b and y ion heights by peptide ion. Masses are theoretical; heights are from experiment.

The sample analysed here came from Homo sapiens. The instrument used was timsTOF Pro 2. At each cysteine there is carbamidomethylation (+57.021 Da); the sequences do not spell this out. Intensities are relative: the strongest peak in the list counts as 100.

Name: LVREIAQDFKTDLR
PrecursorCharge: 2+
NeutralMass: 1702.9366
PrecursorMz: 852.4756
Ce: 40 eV
mz: [288.203, 498.303, 682.425, 779.441, 894.468, 925.510, 1022.527, 1093.564, 1335.690, 1416.748]
intensity: [100, 78, 43, 69, 25, 54, 10, 13, 24, 43]
annotation: ["y2", "b4", "b6", "y6", "y7", "b8", "y8", "y9", "y11", "b12"]

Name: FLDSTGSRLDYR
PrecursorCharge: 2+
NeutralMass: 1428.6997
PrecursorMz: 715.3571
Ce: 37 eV
mz: [338.182, 376.187, 453.209, 967.496, 977.505, 1092.532, 1255.595]
intensity: [100, 8, 18, 17, 11, 51, 36]
annotation: ["y2", "b3", "y3", "y8", "b9", "b10", "b11"]

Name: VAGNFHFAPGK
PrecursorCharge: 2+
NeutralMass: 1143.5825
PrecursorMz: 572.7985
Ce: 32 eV
mz: [301.187, 342.177, 372.224, 489.246, 626.305, 656.352, 773.373, 803.420, 974.484]
intensity: [85, 62, 32, 35, 15, 100, 32, 98, 48]
annotation: ["y3", "b4", "y4", "b5", "b6", "y6", "b7", "y7", "y9"]

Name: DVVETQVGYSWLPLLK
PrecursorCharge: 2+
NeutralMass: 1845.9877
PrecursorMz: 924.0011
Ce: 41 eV
mz: [260.197, 314.171, 373.281, 443.214, 470.334, 544.261, 583.418, 672.320, 771.388, 828.410, 856.529, 991.473, 1019.592, 1076.614, 1175.682, 1303.741, 1404.789, 1533.831]
intensity: [63, 70, 34, 61, 100, 36, 58, 39, 11, 32, 36, 28, 22, 47, 42, 61, 11, 42]
annotation: ["y2", "b3", "y3", "b4", "y4", "b5", "y5", "b6", "b7", "b8", "y7", "b9", "y8", "y9", "y10", "y11", "y12", "y13"]

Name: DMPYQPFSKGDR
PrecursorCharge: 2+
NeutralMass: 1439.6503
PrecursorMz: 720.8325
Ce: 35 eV
mz: [507.191, 562.294, 635.249, 709.363, 806.416, 934.474, 966.403, 1097.537, 1194.590]
intensity: [50, 35, 42, 28, 100, 35, 33, 78, 35]
annotation: ["b4", "y5", "b5", "y6", "y7", "y8", "b8", "y9", "y10"]

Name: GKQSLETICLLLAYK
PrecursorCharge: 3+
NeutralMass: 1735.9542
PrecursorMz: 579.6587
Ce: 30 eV
mz: [310.176, 381.213, 401.214, 440.752, 494.297, 514.298, 607.381, 643.341, 712.397, 720.465, 744.389, 840.474, 857.473, 880.496, 993.580, 1094.628]
intensity: [13, 100, 35, 21, 62, 60, 77, 21, 9, 45, 10, 10, 49, 56, 10, 25]
annotation: ["y2", "y3", "b4", "y7^2", "y4", "b5", "y5", "b6", "y12^2", "y6", "b7", "y14^2", "b8", "y7", "y8", "y9"]

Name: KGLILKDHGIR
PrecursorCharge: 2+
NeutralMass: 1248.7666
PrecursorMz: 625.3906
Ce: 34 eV
mz: [299.208, 345.224, 412.292, 482.283, 525.376, 597.310, 653.471, 725.405, 768.498, 838.489, 951.573, 1064.657, 1075.662, 1121.679]
intensity: [34, 19, 45, 95, 17, 45, 17, 100, 74, 21, 100, 47, 19, 64]
annotation: ["b3", "y3", "b4", "y4", "b5", "y5", "b6", "y6", "b7", "y7", "y8", "y9", "b10", "y10"]

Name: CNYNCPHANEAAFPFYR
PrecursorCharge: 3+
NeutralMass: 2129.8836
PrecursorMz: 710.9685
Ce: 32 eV
mz: [275.081, 291.655, 438.144, 473.668, 485.251, 552.187, 582.303, 661.817, 701.767, 710.344, 729.372, 790.359, 800.409, 847.381, 871.446, 928.912, 1000.489, 1114.532, 1402.526, 1419.680]
intensity: [30, 77, 46, 44, 100, 27, 61, 64, 82, 65, 27, 26, 29, 52, 13, 32, 57, 40, 12, 60]
annotation: ["b2", "y4^2", "b3", "b7^2", "y3", "b4", "y4", "y11^2", "b12^2", "y12^2", "y5", "y13^2", "y6", "y14^2", "y7", "y15^2", "y8", "y9", "b12", "y12"]

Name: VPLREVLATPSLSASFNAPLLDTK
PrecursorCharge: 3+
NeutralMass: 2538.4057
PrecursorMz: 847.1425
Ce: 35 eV
mz: [248.160, 363.187, 439.777, 466.314, 476.271, 490.300, 509.782, 538.827, 553.298, 582.343, 588.817, 589.356, 632.333, 638.885, 682.401, 686.408, 688.875, 694.425, 717.919, 732.391, 757.445, 761.435, 780.917, 807.509, 831.441, 866.959, 871.488, 878.546, 891.991, 927.510, 979.594, 1018.557, 1032.578, 1089.120, 1105.589, 1163.678, 1176.626, 1263.658, 1276.762, 1363.794, 1434.832, 1463.774, 1521.864, 1560.827]
intensity: [21, 43, 28, 46, 39, 37, 49, 10, 11, 45, 38, 47, 80, 44, 65, 87, 46, 48, 59, 24, 22, 32, 50, 11, 26, 22, 36, 74, 34, 71, 56, 70, 79, 100, 89, 53, 61, 10, 50, 10, 12, 11, 11, 11]
annotation: ["y2", "y3", "b8^2", "b4", "y4", "b9^2", "y9^2", "b10^2", "y10^2", "b11^2", "y11^2", "y5", "y12^2", "b12^2", "b13^2", "y6", "y13^2", "b6", "b14^2", "y14^2", "y7", "b15^2", "y15^2", "b7", "y16^2", "y17^2", "y8", "b8", "b17^2", "b18^2", "b9", "y9", "b20^2", "b21^2", "y10", "b11", "y11", "y12", "b12", "b13", "b14", "y14", "b15", "y15"]